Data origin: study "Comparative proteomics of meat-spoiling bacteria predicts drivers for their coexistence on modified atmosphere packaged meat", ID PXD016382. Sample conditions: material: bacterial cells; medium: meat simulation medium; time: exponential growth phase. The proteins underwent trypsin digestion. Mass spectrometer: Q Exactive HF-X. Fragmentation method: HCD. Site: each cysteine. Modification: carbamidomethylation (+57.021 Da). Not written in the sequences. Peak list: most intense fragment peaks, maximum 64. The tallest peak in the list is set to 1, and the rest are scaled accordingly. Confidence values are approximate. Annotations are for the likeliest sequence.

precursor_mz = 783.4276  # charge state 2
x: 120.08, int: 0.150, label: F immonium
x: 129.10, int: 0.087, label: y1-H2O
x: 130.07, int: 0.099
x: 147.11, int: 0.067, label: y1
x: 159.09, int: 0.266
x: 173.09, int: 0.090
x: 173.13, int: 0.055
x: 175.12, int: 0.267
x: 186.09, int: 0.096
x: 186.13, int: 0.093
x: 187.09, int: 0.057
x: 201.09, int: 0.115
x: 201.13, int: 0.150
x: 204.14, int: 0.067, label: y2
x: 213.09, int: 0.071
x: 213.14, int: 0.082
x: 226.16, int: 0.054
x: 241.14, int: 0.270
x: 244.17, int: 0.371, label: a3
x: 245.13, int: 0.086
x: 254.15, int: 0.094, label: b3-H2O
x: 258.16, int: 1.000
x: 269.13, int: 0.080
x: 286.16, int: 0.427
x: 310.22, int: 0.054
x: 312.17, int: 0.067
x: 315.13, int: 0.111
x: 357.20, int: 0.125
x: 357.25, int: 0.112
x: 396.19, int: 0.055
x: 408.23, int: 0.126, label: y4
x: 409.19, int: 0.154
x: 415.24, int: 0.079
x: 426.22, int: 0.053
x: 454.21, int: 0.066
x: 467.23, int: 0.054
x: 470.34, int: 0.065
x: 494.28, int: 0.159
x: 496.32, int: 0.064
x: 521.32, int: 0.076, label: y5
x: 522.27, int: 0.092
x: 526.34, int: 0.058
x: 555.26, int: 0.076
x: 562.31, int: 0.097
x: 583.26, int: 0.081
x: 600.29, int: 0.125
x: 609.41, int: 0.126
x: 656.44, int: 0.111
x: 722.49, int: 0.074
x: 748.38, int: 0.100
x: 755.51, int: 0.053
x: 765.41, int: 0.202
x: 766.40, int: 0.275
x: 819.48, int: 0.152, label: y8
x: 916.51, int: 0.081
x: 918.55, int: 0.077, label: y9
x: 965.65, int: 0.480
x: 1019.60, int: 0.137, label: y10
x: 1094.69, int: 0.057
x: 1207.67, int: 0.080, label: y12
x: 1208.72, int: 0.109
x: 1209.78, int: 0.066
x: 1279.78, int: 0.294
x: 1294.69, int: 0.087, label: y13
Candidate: ASISGMTVAQVLGFGK
Probability: 0.90
Modifications: none | Theoretical neutral mass: 1564.8283 Da | Precursor error: +7.9 ppm | Explained intensity: 18% | Backbone bonds with an ion: 9 of 15 | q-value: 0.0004 | From protein: P-II family nitrogen regulator (RAK27_07240, A0AAW9JY73) | Protein's organism: Carnobacterium maltaromaticum | Neutral mass: 1564.841 Da
Likely co-fragmented peptide: WVANEPLVSVILPK [z=2] - b2 286.16, b3 357.20, y3 357.25, y4 470.34, b5 600.29, y6 656.44, y7 755.51, y9 965.65, y10 1094.69, y12 1279.78